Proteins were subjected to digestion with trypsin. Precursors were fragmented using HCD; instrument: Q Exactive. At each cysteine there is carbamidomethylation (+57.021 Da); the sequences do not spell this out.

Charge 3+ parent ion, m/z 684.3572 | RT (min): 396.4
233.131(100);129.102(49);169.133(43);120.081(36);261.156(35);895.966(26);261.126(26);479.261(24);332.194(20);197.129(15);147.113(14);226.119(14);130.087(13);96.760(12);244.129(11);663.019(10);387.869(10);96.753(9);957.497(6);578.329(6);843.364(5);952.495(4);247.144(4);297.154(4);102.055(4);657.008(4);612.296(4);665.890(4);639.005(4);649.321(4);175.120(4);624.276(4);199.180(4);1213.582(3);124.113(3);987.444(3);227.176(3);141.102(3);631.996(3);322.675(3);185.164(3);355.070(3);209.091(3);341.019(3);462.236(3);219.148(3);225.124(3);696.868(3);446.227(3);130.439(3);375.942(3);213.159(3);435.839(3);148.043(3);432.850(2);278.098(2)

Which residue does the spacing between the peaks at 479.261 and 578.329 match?
Subtraction gives 99.068, which matches the residue mass of valine (V) (99.068).

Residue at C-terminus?
Lysine, K.

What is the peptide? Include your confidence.
1. M[Oxidation]LSEDELRDAALLVFANK - 0.99

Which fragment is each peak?
102.055 -> imm. E, 120.081 -> imm. F, 129.102 -> y1-H2O, 130.087 -> y1-NH3, 147.113 -> y1, 185.164 -> int. LV-CO, 197.129 -> b2-CH4SO, 199.180 -> int. LL-CO, 213.159 -> int. LV, 219.148 -> int. VF-CO, 227.176 -> int. LL, 233.131 -> a2, 244.129 -> y2-NH3, 247.144 -> int. VF, 261.126 -> b2, 261.156 -> y2, 332.194 -> y3, 462.236 -> y4-NH3, 479.261 -> y4, 578.329 -> y5, 624.276 -> b11 2+, 663.019 -> precursor-CH4SO 3+, 665.890 -> y12 2+, 952.495 -> y17 2+

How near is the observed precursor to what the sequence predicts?
Calculated m/z 684.3541 implies an error of +4.5 ppm.

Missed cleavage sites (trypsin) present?
Yes, 1: after R8.

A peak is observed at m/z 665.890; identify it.
The peak at m/z 665.890 is the ion y12 2+, which here means the last 12 residues (LRDAALLVFANK), charge 2+.